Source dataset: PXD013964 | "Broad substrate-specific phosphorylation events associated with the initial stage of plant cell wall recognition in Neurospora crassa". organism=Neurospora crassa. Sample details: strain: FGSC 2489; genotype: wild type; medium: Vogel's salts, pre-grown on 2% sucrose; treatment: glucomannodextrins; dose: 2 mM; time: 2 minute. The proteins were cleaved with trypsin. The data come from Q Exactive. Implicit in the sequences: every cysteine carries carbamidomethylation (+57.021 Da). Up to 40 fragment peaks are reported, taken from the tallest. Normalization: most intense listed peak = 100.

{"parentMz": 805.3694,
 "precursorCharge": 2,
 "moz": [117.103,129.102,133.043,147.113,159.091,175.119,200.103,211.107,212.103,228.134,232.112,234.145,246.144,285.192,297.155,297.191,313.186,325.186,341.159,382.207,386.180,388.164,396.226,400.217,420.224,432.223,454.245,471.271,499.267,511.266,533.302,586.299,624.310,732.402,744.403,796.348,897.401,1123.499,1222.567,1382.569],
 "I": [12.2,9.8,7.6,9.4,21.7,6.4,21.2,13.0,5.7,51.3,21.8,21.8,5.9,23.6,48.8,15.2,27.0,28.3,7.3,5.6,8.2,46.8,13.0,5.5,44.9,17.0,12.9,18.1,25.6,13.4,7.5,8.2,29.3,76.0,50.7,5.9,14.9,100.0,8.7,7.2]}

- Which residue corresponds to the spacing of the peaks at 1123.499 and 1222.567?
  The distance between the peaks is 99.068, which fits the residue mass of valine (V), 99.068.

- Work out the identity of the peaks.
  * 133.04 = imm(C(cam))
* 175.12 = y1
* 211.11 = b2-NH3
* 228.13 = b2
* 388.16 = b3
* 624.31 = y5
* 796.35 = y7
* 897.40 = y8
* 1123.50 = y10
* 1222.57 = y11

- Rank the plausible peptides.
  {"VQCVPETGDSFQSR": "confident"}

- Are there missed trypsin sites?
  Missed cleavages: none.